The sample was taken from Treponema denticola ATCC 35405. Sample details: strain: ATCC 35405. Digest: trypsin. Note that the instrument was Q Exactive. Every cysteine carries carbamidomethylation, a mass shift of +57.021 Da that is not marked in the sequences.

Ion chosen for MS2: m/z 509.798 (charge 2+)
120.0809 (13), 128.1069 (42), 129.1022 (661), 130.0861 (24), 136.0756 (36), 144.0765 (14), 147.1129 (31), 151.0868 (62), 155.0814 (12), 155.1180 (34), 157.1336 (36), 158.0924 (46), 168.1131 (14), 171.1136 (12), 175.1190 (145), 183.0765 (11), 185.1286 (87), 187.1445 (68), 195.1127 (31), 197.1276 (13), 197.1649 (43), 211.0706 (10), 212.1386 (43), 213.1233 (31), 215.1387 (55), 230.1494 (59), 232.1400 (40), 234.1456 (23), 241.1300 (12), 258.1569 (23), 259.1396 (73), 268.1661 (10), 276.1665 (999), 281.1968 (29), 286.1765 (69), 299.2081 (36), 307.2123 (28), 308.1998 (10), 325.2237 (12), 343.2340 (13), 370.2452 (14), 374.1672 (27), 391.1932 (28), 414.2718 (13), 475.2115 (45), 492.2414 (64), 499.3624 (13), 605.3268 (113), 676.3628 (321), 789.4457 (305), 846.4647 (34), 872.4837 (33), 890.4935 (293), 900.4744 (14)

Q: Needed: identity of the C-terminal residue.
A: It is arginine (R).

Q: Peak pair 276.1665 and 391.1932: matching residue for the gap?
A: Between the peaks lies a gap of 115.0267, matching aspartate (D), for which the residue mass is 115.0269.

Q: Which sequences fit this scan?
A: KTIAITDTR
Certainty: 99%

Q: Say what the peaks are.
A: y1 175.1190; y2 276.1665; y3 391.1932; y4 492.2414; y5 605.3268; y6 676.3628; y7 789.4457; y8 890.4935; b2 230.1494; b3 343.2340; b4 414.2718; y1-NH3 158.0924; y2-H2O 258.1569; y2-NH3 259.1396; y3-NH3 374.1672; y4-NH3 475.2115; y8-H2O 872.4837; b2-H2O 212.1386; b2-NH3 213.1233; b3-H2O 325.2237; int(IA-CO) 157.1336; int(IA) 185.1286; int(TI-CO) 187.1445; int(TI-H2O) 197.1276; int(TI) 215.1387; int(TIA-H2O) 268.1661; int(TIA) 286.1765